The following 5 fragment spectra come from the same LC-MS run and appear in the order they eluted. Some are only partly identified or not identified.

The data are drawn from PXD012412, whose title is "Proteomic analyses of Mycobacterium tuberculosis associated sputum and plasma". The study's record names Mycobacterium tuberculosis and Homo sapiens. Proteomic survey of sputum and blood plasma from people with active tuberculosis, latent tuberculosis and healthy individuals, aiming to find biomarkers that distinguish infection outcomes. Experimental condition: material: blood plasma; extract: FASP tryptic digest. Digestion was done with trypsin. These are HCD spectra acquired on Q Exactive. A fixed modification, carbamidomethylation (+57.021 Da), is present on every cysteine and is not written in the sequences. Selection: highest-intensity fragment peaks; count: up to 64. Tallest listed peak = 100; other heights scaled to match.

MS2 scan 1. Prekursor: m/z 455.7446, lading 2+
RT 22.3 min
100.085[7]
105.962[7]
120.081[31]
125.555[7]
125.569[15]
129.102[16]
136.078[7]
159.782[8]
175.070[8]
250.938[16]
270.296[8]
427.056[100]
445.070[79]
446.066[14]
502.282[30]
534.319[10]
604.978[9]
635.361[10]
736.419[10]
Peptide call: SSTTTTGKK, good, 85%
Bonds covered: 3 of 8
Measured neutral mass: 909.475 Da
Stretches of unproven order: T5-K9
Marked peaks:
mz,ion
534.319,y5
635.361,y6
736.419,y7
175.070,b2
129.102,y1-H2O

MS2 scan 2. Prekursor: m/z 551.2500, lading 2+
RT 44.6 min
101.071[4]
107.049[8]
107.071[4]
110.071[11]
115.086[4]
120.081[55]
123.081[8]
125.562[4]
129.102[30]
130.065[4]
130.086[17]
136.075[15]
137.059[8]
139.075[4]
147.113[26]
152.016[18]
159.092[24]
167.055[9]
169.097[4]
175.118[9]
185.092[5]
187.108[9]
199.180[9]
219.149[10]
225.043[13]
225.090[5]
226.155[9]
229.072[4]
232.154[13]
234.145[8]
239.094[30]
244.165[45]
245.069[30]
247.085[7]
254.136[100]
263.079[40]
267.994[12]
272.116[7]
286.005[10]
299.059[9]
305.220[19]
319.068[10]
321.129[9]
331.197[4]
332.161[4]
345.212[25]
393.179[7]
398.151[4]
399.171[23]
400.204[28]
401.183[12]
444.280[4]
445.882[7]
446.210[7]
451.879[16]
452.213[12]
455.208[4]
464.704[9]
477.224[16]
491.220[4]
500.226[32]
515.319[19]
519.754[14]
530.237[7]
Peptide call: no peptide assigned
Measured neutral mass: 1100.485 Da

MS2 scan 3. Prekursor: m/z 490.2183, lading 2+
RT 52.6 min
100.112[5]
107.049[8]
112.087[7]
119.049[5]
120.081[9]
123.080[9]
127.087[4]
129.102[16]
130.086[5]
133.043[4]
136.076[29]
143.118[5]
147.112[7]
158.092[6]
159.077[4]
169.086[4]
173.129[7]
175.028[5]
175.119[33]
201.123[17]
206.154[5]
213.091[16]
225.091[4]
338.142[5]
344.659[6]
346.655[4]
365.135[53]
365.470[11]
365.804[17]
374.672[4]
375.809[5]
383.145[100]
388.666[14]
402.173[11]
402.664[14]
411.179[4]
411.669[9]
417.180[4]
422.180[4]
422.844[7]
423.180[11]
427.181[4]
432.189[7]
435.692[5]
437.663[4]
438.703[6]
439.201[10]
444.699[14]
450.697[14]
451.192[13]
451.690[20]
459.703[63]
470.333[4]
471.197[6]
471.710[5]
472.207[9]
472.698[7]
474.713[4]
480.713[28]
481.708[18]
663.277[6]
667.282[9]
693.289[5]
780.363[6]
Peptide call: SAWGEADSR via the M+1 peak, speculative, 25%
Measured neutral mass: 978.422 Da (M+1 peak)
Marked peaks:
mz,ion
175.119,y1
159.077,b2
402.173,b4
158.092,y1-NH3
480.713,precursor-H2O++
112.087,immonium R-NH3

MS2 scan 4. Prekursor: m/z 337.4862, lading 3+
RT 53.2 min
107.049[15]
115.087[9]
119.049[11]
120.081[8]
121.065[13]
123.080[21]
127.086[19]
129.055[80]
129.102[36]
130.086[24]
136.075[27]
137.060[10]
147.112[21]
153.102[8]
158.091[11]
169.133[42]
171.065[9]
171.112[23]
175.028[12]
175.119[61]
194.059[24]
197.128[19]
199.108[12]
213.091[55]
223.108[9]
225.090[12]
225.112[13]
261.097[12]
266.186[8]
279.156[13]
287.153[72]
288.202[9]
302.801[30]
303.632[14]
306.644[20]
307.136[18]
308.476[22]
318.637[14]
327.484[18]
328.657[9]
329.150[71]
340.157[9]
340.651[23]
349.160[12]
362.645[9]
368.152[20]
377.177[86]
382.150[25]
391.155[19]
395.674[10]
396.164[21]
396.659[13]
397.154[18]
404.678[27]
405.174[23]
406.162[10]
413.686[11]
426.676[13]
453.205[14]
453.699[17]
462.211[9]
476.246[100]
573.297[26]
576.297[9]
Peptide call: SPELQAEAK, carrying a calcium ion in place of two protons (+37.947 Da) at an undetermined site, speculative, 35%
Measured neutral mass: 1009.437 Da
Marked peaks:
mz,ion
147.112,y1
349.160,y6++
413.686,y7++
462.211,y8++
308.476,y8+++
129.102,y1-H2O
130.086,y1-NH3
340.157,y6-H2O++
340.651,y6-NH3++
404.678,y7-H2O++
405.174,y7-NH3++
453.205,y8-H2O++
453.699,y8-NH3++

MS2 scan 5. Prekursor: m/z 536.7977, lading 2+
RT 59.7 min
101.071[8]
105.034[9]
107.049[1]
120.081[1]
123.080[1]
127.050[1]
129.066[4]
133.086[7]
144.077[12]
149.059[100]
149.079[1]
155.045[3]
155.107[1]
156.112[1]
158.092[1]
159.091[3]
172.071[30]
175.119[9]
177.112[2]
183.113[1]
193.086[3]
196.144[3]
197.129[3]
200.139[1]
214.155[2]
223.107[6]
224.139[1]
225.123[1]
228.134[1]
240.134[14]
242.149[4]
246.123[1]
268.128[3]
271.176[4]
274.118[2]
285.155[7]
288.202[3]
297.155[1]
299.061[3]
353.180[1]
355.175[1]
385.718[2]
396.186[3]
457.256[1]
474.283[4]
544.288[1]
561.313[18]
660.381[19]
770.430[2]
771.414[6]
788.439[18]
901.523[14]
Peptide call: [+43.0058]-QIQVSWLR, good, 85%
Bonds covered: 7 of 7
Measured neutral mass: 1071.581 Da
Stretches of unproven order: none
Marked peaks:
mz,ion
175.119,y1
288.202,y2
474.283,y3
561.313,y4
660.381,y5
788.439,y6
901.523,y7
172.071,b1
285.155,b2
158.092,y1-NH3
271.176,y2-NH3
457.256,y3-NH3
544.288,y4-NH3
770.430,y6-H2O
771.414,y6-NH3
385.718,y6-H2O++
268.128,b2-NH3
396.186,b3-NH3
144.077,a1
200.139,internal QV-CO
214.155,internal IQ-CO
228.134,internal QV
242.149,internal IQ
246.123,internal SW-CO
274.118,internal SW
101.071,immonium Q
159.091,immonium W